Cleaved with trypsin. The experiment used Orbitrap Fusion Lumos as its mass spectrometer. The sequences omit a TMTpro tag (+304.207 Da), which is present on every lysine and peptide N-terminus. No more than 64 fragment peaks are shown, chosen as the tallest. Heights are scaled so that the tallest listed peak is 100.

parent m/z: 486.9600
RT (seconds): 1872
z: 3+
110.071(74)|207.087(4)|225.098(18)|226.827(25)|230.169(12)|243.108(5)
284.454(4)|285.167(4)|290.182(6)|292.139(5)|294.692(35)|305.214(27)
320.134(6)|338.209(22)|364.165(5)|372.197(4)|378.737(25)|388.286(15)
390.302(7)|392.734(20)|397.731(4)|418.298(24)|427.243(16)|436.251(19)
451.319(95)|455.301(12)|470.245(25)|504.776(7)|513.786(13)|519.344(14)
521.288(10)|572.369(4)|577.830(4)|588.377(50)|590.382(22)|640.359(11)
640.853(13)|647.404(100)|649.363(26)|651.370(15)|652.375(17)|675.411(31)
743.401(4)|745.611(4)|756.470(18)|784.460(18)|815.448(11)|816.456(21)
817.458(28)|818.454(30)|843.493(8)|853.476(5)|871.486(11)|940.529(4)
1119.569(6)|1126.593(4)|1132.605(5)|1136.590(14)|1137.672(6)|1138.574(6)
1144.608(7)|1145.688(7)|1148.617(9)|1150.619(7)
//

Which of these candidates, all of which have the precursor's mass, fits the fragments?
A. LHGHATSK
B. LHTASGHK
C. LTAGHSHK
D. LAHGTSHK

C

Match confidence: very strong, 99%
Peak labels: 110.071 immonium H | 207.087 int HS-18 | 225.098 int HS | 294.692 y_2(2+) | 305.214 whole tag | 338.209 y_3(2+) | 390.302 a_1 | 392.734 b_5(2+) | 397.731 y_4-18(2+) | 418.298 b_1 | 427.243 b_6-18(2+) | 436.251 b_6(2+) | 451.319 y_1 | 504.776 b_7(2+) | 519.344 b_2 | 521.288 y_7(2+) | 572.369 b_3-18 | 588.377 y_2 | 590.382 b_3 | 647.404 b_4 | 675.411 y_3 | 756.470 a_5 | 784.460 b_5 | 843.493 a_6 | 853.476 b_6-18 | 871.486 b_6 | 940.529 y_6